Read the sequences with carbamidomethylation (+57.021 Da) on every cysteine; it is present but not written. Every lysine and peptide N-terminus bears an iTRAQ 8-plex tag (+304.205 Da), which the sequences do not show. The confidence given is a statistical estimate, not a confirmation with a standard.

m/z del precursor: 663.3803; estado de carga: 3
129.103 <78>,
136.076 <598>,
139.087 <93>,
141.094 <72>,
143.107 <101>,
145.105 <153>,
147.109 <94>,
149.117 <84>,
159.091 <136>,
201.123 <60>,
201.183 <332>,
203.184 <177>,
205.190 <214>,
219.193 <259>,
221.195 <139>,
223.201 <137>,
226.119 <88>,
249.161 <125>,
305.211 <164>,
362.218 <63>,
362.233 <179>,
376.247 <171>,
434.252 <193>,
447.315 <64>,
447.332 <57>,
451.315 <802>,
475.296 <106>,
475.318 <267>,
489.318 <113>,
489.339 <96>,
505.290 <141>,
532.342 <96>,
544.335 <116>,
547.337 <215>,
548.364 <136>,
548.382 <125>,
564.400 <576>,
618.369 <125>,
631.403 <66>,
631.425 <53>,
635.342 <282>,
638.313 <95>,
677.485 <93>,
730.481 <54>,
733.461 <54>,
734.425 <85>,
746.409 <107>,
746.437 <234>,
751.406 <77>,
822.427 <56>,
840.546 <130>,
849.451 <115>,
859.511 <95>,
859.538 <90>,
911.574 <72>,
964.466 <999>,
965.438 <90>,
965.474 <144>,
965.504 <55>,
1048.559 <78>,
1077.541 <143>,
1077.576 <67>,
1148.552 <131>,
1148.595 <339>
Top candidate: GLCVDDIAYILK (99%)
Modified residues: only the fixed ones; Chemical formula: C76[13C]14H150N20[15N]2O25S; Precursor error: -4.2 ppm; Share of listed intensity explained: 48%; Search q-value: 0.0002; Taxon: Felis catus
What each peak is:
  964.466 b6
  451.315 y1
  136.076 immonium Y
  564.400 y2
  1148.595 b8
  635.342 b3
  475.318 b2
  362.233 b1
  305.211 tag ion
  965.474 b6 iso1
  1077.541 b7
  840.546 y4
  849.451 b5
  677.485 y3
  734.425 b4
  911.574 y5
  447.315 a2

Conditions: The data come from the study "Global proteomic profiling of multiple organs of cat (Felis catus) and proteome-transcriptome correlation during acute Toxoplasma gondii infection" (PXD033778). Species sampled: Felis catus. The sample: time: 7 days post-infection. Proteins were proteolysed with trypsin. Source instrument: TripleTOF 5600.